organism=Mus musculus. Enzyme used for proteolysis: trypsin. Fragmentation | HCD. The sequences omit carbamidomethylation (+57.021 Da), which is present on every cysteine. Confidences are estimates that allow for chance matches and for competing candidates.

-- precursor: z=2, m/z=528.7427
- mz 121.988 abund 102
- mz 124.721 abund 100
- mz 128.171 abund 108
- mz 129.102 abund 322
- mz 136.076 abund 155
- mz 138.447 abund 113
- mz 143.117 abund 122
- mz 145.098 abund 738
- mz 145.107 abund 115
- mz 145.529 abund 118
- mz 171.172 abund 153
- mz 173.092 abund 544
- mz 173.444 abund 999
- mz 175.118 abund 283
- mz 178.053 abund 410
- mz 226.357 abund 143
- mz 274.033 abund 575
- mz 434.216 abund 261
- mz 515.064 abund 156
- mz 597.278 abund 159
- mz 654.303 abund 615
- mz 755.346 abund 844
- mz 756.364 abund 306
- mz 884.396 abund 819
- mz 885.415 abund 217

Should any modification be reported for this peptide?
No, there is none to report.

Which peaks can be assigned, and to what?
136.08,Imm-Y
145.10,a2
173.09,b2
175.12,y1
434.22,y3
597.28,y4
654.30,y5
755.35,y6
884.40,y7

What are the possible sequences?
1. TAETGYMQR (99%)

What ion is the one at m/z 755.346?
The m/z 755.346 peak is y6, meaning the last 6 residues (TGYMQR), charge 1+.

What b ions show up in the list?
b2.

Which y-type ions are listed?
y1, y3, y4, y5, y6 and y7.